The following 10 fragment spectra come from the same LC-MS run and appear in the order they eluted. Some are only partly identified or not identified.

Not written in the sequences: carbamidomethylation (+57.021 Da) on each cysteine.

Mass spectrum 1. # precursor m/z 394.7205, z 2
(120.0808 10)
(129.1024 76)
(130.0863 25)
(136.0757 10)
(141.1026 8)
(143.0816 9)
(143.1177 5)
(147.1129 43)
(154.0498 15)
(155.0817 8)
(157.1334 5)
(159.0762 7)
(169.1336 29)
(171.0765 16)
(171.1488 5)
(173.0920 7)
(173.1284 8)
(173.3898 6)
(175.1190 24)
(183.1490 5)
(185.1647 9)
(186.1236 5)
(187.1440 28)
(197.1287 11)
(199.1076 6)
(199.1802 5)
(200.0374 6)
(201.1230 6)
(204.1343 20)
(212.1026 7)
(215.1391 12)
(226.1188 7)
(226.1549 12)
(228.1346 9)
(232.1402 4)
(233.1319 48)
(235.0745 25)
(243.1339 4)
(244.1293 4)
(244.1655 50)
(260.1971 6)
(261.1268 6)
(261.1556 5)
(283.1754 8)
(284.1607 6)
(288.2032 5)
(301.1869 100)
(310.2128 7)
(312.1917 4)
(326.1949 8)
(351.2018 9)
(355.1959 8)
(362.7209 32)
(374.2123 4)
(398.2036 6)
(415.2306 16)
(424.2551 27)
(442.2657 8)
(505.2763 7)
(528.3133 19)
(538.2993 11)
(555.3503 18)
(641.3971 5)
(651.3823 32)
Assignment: M[+15.9949]ILNPGK
ID confidence: 0.99
Mass error: +0.3 ppm
Precursor neutral mass: 787.426 Da
What each peak is: y1 at 147.1129, y2 at 204.1343, y3 at 301.1869, y4 at 415.2306, y5 at 528.3133, y6 at 641.3971, b2 at 261.1268, b3 at 374.2123, y1-H2O at 129.1024, y1-NH3 at 130.0863, y2-H2O at 186.1236, y3-H2O at 283.1754, y3-NH3 at 284.1607, y4-NH3 at 398.2036, b2-CH4SO at 197.1287, b3-CH4SO at 310.2128, b4-CH4SO at 424.2551, a2 at 233.1319, precursor-CH4SO++ at 362.7209

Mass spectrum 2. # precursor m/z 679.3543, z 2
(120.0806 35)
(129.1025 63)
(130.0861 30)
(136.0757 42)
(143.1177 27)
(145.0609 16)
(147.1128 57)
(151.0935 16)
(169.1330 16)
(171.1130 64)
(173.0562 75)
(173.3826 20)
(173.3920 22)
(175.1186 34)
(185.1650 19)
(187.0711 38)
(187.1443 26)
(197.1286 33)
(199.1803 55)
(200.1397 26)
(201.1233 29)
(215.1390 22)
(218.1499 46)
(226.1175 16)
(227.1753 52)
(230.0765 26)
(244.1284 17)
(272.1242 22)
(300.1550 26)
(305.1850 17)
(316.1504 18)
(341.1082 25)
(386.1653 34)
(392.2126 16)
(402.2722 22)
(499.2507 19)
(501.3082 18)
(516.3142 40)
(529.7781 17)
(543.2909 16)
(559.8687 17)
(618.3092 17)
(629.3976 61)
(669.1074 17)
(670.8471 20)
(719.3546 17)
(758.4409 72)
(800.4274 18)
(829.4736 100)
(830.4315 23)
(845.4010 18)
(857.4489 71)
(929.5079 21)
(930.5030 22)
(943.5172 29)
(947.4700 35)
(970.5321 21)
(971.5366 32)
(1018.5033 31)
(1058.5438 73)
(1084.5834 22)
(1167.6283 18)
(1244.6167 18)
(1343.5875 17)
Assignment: LGEN[+0.9840]NAELNALAK
ID confidence: 0.90
Runners-up: LGENN[+0.9840]AELNALAK [0.05]
Mass error: +4.1 ppm
Precursor neutral mass: 1356.694 Da
What each peak is under the best match: y1 at 147.1128, y2 at 218.1499, y4 at 402.2722, y5 at 516.3142, y6 at 629.3976, y7 at 758.4409, y8 at 829.4736, y9 at 943.5172, y10 at 1058.5438, y10++ at 529.7781, y12 at 1244.6167, b2 at 171.1130, b3 at 300.1550, y1-H2O at 129.1025, y1-NH3 at 130.0861, y2-H2O at 200.1397, y2-NH3 at 201.1233, a2 at 143.1177

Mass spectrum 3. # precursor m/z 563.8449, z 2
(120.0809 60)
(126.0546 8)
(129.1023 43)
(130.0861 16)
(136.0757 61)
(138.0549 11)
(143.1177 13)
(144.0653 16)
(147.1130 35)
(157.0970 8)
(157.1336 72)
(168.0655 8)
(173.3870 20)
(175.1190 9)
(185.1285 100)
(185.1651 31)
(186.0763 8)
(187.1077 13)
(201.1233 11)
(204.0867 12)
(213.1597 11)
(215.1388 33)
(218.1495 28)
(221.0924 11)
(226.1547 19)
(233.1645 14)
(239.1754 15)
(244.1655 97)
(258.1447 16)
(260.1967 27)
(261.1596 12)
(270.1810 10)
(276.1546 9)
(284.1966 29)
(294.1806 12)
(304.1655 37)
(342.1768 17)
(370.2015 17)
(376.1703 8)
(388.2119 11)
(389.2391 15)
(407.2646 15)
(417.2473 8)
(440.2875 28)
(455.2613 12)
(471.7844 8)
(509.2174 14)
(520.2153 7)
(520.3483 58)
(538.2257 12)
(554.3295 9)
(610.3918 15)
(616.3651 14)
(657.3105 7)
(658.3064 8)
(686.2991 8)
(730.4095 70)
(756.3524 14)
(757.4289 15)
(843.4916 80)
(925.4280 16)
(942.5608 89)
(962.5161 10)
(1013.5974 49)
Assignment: none found
Precursor neutral mass: 1125.675 Da

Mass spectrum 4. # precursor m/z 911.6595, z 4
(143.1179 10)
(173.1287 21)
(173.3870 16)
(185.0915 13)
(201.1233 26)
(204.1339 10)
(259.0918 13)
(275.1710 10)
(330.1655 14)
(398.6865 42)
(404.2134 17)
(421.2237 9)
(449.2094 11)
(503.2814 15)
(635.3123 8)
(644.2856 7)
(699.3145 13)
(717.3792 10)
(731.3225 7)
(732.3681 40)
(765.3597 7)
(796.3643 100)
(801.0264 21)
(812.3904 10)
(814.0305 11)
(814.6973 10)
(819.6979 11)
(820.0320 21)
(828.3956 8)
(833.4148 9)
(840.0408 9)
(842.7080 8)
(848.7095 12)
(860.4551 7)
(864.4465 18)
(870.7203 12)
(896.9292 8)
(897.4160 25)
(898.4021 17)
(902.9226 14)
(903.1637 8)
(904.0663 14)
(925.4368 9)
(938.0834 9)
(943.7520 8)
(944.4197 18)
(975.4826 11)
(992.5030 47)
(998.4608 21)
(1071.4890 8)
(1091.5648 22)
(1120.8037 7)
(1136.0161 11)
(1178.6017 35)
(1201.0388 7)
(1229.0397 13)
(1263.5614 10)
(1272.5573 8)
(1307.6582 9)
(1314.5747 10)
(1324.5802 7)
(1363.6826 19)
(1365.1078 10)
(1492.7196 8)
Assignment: GLIYDRPNHDNFNVHGYEEEGSTTTPYDM[+15.9949]VR picked at isotope +1
ID confidence: 0.90
Precursor neutral mass: 3642.609 Da (M+1 peak)
What each peak is: y3 at 421.2237, y5 at 699.3145, y6 at 796.3643, y6++ at 398.6865, y7 at 897.4160, y7++ at 449.2094, y8 at 998.4608, b14++ at 828.3956, b15++ at 896.9292, b16++ at 925.4368, b18++ at 1071.4890, b19++ at 1136.0161, b21++ at 1229.0397, b21+++ at 819.6979, b22++ at 1272.5573, b22+++ at 848.7095, y5-CH4SO at 635.3123, y6-CH4SO at 732.3681, y7-CH4SO at 833.4148, b22-H2O++ at 1263.5614, b23-NH3++ at 1314.5747, b24-NH3++ at 1365.1078, a2 at 143.1179, b21+++ 13C at 820.0320

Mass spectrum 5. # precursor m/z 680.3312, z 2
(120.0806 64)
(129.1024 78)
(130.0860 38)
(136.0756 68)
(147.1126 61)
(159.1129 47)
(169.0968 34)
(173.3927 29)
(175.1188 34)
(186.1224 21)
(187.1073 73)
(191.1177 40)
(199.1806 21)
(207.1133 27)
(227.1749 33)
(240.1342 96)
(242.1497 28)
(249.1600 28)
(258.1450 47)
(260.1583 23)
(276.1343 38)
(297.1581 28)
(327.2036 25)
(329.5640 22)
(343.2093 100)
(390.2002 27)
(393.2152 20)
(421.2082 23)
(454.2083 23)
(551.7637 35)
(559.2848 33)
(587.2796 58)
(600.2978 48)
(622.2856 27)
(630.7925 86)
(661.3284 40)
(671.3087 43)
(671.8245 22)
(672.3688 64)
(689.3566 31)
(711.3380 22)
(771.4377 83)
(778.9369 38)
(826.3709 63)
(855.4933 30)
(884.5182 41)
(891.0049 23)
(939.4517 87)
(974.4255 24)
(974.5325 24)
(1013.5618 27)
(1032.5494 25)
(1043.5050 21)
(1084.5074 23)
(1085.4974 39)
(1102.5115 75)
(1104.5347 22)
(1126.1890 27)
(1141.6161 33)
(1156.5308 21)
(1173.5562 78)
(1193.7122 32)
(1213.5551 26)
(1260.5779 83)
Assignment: VSAYIDWINEK with a sodium ion in place of a proton (+21.982 Da); the site is not settled
ID confidence: 0.90
Precursor neutral mass: 1358.648 Da
What each peak is: y1 at 147.1126, y3 at 390.2002, y5 at 689.3566, y6 at 826.3709, y7 at 939.4517, y8 at 1102.5115, y8++ at 551.7637, y9 at 1173.5562, y9++ at 587.2796, y10 at 1260.5779, y10++ at 630.7925, b2 at 187.1073, b3 at 258.1450, b4 at 421.2082, b6 at 671.3087, b9 at 1084.5074, b10 at 1213.5551, y1-H2O at 129.1024, y1-NH3 at 130.0860, y8-NH3 at 1085.4974, y9-NH3 at 1156.5308, y10-NH3++ at 622.2856, b2-H2O at 169.0968, b3-H2O at 240.1342, a2 at 159.1129, a4 at 393.2152, precursor-NH3++ at 671.8245, Y immonium at 136.0756

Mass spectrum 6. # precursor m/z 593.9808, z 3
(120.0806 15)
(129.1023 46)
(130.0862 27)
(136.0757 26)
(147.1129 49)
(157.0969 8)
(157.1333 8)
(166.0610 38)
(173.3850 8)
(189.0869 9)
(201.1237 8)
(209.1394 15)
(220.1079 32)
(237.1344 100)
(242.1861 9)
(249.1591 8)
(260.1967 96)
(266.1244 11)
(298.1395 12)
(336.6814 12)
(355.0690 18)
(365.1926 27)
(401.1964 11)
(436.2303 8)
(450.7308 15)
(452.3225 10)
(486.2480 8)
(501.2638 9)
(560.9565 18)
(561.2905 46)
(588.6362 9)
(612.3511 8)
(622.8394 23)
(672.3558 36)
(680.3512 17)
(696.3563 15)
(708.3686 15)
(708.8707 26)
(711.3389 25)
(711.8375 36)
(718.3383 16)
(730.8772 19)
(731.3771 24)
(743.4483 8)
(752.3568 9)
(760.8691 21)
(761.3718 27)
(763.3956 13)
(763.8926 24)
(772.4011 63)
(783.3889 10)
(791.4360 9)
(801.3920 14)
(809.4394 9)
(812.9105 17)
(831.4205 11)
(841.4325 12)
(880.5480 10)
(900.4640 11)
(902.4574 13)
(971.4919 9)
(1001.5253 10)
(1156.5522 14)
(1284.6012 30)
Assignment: unidentified
Precursor neutral mass: 1778.921 Da

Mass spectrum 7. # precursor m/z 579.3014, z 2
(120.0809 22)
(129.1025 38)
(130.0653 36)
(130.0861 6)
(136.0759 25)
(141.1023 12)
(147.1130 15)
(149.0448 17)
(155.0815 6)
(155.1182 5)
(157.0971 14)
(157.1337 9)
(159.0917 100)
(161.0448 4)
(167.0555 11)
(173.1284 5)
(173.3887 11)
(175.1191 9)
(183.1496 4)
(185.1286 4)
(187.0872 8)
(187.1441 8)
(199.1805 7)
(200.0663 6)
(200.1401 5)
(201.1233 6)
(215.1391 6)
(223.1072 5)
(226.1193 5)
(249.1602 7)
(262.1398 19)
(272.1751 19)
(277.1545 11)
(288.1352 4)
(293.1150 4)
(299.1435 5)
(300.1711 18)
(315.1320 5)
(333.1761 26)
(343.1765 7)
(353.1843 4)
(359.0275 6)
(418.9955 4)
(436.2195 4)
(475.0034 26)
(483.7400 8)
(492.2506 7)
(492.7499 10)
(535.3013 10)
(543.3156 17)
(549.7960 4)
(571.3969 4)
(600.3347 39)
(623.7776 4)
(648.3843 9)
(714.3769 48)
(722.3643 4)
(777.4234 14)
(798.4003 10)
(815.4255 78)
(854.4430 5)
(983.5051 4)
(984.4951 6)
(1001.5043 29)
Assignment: [+43.0058]-LWTNGPIADK
ID confidence: 0.85
Mass error: +0.5 ppm
Precursor neutral mass: 1156.588 Da
What each peak is: y1 at 147.1130, y2 at 262.1398, y3 at 333.1761, y5 at 543.3156, y6 at 600.3347, y7 at 714.3769, y8 at 815.4255, y9 at 1001.5043, b1 at 157.0971, b2 at 343.1765, y1-NH3 at 130.0861, y8-NH3 at 798.4003, y9-H2O++ at 492.2506, a1 at 129.1025, int. GP at 155.0815, int. IA-CO at 157.1337, int. IA at 185.1286, int. WT at 288.1352, W immonium at 159.0917

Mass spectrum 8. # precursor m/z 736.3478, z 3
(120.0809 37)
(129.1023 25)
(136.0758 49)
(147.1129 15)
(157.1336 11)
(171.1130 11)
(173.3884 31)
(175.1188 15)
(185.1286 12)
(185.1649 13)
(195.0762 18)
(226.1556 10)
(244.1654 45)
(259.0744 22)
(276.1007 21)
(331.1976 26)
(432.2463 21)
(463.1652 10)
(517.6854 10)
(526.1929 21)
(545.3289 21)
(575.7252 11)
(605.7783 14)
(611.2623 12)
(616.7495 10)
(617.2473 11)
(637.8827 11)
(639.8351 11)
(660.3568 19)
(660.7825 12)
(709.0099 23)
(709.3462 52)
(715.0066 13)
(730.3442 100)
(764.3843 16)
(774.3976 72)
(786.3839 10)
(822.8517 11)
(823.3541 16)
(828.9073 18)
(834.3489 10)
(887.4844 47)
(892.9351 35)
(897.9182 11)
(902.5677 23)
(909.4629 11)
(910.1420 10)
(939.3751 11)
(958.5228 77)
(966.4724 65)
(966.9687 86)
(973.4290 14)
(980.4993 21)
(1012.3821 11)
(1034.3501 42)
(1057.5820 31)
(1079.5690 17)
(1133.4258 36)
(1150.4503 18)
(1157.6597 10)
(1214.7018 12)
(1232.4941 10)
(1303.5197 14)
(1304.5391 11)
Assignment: QM[+15.9949]FGAEGYEVVAINDLTSPK + a sodium ion in place of a proton (+21.982 Da) (site open)
ID confidence: 0.90
Precursor neutral mass: 2206.022 Da
What each peak is: y1 at 147.1129, y2 at 244.1654, y3 at 331.1976, y4 at 432.2463, y5 at 545.3289, y6 at 660.3568, y7 at 774.3976, y8 at 887.4844, y9 at 958.5228, y10 at 1057.5820, y14++ at 764.3843, y15++ at 828.9073, y17++ at 892.9351, y18++ at 966.4724, b2 at 276.1007, b10 at 1150.4503, y1-H2O at 129.1023, y2-H2O at 226.1556, b2-NH3 at 259.0744, b4-NH3 at 463.1652, b9-NH3 at 1034.3501, b10-NH3 at 1133.4258, b11-NH3 at 1232.4941, b12-NH3 at 1303.5197, precursor-H2O+++ at 730.3442, int. AI-CO at 157.1336, int. VA at 171.1130, int. AI at 185.1286, F immonium at 120.0809, Y immonium at 136.0758, y18++ 13C at 966.9687

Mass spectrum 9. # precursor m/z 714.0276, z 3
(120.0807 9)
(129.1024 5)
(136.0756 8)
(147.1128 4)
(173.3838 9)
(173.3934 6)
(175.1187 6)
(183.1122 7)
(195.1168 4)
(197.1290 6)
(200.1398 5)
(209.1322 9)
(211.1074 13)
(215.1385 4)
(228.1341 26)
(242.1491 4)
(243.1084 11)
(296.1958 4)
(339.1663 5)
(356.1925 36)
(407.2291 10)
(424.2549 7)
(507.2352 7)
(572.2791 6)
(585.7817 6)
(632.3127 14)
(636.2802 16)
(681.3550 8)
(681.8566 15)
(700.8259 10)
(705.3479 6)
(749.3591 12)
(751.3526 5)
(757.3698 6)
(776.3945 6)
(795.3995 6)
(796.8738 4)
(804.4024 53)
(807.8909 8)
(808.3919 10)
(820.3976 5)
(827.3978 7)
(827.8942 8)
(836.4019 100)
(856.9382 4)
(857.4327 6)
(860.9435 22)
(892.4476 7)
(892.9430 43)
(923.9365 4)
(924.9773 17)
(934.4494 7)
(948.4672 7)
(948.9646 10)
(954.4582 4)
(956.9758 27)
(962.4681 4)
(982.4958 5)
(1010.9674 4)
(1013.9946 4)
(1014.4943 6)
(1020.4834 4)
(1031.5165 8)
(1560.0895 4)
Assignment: LNQIGTLTETLNAIEM[+15.9949]ANR with a sodium ion in place of a proton (+21.982 Da); the site is not settled
ID confidence: 0.90
Precursor neutral mass: 2139.061 Da
What each peak is: y1 at 175.1187, y4 at 507.2352, y5 at 636.2802, y6 at 749.3591, y7 at 820.3976, y12++ at 700.8259, y13++ at 757.3698, y14++ at 807.8909, y15++ at 836.4019, y16++ at 892.9430, y17++ at 956.9758, y18++ at 1013.9946, b2 at 228.1341, b3 at 356.1925, y5-CH4SO at 572.2791, y15-CH4SO++ at 804.4024, y15-H2O++ at 827.3978, y15-NH3++ at 827.8942, y16-CH4SO++ at 860.9435, y17-CH4SO++ at 924.9773, y17-NH3++ at 948.4672, b2-NH3 at 211.1074, b3-NH3 at 339.1663, a2 at 200.1398, int. TL-H2O at 197.1290, int. TL at 215.1385, int. QI at 242.1491, int. NQ at 243.1084, y14++ 13C at 808.3919, y17-NH3++ 13C at 948.9646, y18++ 13C at 1014.4943

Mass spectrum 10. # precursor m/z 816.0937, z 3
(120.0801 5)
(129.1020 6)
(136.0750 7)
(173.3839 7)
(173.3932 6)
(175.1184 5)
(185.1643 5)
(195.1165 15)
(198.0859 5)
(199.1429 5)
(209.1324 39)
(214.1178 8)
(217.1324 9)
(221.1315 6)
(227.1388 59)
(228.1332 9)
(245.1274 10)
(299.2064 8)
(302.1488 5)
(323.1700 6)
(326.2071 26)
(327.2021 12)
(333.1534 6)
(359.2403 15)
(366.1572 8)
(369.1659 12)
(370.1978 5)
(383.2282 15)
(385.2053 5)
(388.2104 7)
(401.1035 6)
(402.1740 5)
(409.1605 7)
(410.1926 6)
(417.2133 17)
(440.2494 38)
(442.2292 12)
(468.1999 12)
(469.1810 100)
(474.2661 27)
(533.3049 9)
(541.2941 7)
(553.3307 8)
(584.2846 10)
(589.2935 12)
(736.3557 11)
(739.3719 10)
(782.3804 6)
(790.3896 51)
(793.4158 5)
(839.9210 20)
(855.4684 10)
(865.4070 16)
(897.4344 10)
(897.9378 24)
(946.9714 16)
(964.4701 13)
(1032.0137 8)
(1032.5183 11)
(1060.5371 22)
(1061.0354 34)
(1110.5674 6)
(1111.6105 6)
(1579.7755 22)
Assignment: [+43.0058]-AIVGGLVDVPFENKVEFDDLAR
ID confidence: 0.85
Mass error: +2.2 ppm
Precursor neutral mass: 2445.259 Da
What each peak is: y1 at 175.1184, y3 at 359.2403, y4 at 474.2661, y5 at 589.2935, y6 at 736.3557, y7 at 865.4070, y8 at 964.4701, y13 at 1579.7755, y13++ at 790.3896, y14++ at 839.9210, y15++ at 897.4344, y16++ at 946.9714, y18++ at 1032.0137, y19++ at 1060.5371, b2 at 228.1332, b3 at 327.2021, b11 at 1111.6105, a3 at 299.2064, int. VGG at 214.1178, int. GLVD at 385.2053, F immonium at 120.0801, y18++ 13C at 1032.5183, y19++ 13C at 1061.0354

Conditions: The sample: organism: human gut microbiota; material: fecal microbes (stool). Peptides were generated by digestion with trypsin. Data were collected with HCD fragmentation on Orbitrap Fusion.